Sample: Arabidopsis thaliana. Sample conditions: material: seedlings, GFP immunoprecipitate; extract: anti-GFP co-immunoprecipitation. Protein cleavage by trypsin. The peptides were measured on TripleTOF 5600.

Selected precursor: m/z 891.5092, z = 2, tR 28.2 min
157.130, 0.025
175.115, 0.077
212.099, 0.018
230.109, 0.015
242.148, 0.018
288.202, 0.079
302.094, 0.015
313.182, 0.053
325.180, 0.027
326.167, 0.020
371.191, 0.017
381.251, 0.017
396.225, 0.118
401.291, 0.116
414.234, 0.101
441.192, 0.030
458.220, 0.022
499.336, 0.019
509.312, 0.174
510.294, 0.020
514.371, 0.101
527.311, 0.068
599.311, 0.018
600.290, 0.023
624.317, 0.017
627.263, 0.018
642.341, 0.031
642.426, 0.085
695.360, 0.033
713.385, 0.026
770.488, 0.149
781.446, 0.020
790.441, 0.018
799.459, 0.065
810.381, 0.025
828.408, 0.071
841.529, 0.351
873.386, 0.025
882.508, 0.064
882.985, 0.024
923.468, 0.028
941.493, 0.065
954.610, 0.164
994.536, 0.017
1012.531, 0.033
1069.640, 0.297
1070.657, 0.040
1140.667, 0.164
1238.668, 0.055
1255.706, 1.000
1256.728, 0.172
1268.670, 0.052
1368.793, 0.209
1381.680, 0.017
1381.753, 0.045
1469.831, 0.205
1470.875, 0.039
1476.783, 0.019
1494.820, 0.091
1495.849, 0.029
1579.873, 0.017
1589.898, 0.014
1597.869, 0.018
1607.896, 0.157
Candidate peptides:
- AIQTIDADIAQQLLLR (high)
Mods: none; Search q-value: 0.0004; Order not shown by the fragments: A1-I2
Peak assignments: 288.202 y2, 401.291 y3, 514.371 y4, 642.426 y5, 770.488 y6, 841.529 y7, 954.610 y8, 1069.640 y9, 1140.667 y10, 1255.706 y11, 1368.793 y12, 1469.831 y13, 1597.869 y14, 799.459 y14²⁺, 313.182 b3, 414.234 b4, 527.311 b5, 642.341 b6, 713.385 b7, 828.408 b8, 941.493 b9, 1012.531 b10, 1268.670 b12, 1381.753 b13, 1494.820 b14, 1607.896 b15, 1238.668 y11-NH3, 1579.873 y14-H2O, 790.441 y14-H2O²⁺, 396.225 b4-H2O, 509.312 b5-H2O, 510.294 b5-NH3, 695.360 b7-H2O, 923.468 b9-H2O, 994.536 b10-H2O, 1476.783 b14-H2O, 1589.898 b15-H2O, 882.508 precursor-H2O²⁺, 882.985 precursor-NH3²⁺, 242.148 internal-IQ, 371.191 internal-ADIA